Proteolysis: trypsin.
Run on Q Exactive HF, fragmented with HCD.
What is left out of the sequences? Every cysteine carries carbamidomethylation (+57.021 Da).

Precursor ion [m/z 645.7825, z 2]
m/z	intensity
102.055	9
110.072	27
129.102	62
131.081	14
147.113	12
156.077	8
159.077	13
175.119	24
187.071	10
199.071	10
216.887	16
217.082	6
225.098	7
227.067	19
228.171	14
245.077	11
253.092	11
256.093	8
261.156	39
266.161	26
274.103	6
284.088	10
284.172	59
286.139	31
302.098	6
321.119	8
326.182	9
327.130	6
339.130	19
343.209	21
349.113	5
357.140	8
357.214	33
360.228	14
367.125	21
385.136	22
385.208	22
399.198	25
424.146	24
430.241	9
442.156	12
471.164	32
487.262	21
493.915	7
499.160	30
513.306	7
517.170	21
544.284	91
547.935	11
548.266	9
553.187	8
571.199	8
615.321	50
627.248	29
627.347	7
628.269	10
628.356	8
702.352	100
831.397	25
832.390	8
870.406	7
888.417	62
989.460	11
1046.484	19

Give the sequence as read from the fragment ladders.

Taking the precursor at m/z 645.7825 with its charge of 2+, we get a neutral mass of 1289.550 Da.

Start at 19.018 (water plus a proton) and follow the y series from the C-terminus:
y1 175.119: +156.101 = R
y3 343.209: +168.090 = a gap consistent with A + P
y4 430.241: +87.032 = S
y5 487.262: +57.021 = G
y6 544.284: +57.022 = G
y7 615.321: +71.037 = A
y8 702.352: +87.031 = S
y9 831.397: +129.045 = E
y10 888.417: +57.020 = G
y11 989.460: +101.043 = T
y12 1046.484: +57.024 = G
The gap from the last y ion to the whole peptide (MH+) is 244.07, which corresponds to a gap consistent with D + E, or M(+15.99) + P

Beginning at a proton (1.007), read the b ions from the N-terminus:
b2 245.077: +244.070 = a gap consistent with D + E, or M(+15.99) + P
b3 302.098: +57.021 = G

Reading, N- to C-terminus: [244.070]GTGESAGGS[168.090]R (unresolved stretches are given as masses).

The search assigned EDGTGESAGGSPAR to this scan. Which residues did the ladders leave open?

244.070: ED, 244.070 by calculation
168.090: PA, 168.090 by calculation
Peptide mass: 1289.548 Da (calculated).

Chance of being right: 99%
Labelled peaks:
102.055 → a1
131.081 → int(GT-CO)
159.077 → int(GT)
175.119 → y1
187.071 → int(GE)
217.082 → a2
227.067 → b2-H2O
245.077 → b2
274.103 → a3
284.088 → b3-H2O
302.098 → b3
326.182 → y3-NH3
343.209 → y3
385.136 → b4-H2O
430.241 → y4
442.156 → b5-H2O
487.262 → y5
544.284 → y6
571.199 → b6-H2O
615.321 → y7
702.352 → y8
831.397 → y9
870.406 → y10-H2O
888.417 → y10
989.460 → y11
1046.484 → y12